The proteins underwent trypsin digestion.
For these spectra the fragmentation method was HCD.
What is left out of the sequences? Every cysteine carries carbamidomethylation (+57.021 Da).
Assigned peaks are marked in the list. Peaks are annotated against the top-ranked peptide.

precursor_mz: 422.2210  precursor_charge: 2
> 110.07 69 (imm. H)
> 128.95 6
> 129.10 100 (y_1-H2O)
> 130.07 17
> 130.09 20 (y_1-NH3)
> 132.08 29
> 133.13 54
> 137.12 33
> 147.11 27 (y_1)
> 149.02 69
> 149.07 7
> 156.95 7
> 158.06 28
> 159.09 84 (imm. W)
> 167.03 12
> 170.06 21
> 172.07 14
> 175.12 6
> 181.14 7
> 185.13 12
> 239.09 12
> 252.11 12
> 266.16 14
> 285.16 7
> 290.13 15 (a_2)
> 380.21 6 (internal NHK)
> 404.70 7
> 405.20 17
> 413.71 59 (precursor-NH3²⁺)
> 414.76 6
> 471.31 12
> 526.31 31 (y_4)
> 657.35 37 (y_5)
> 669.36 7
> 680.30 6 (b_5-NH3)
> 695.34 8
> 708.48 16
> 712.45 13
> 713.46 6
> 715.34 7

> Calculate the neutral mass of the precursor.
A neutral mass of 842.427 Da follows from (m/z − 1.00728) × 2.

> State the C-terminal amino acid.
K = lysine.

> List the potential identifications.
#1 WMNHKK | 0.95

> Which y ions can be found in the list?
y1, y4 and y5.

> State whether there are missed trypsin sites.
1 altogether: after K5.

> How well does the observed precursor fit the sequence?
Theoretical m/z 422.2183; mass error +6.3 ppm.

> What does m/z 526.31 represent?
For m/z 526.31, the assignment is y_4: the last 4 residues (NHKK), charge 1+.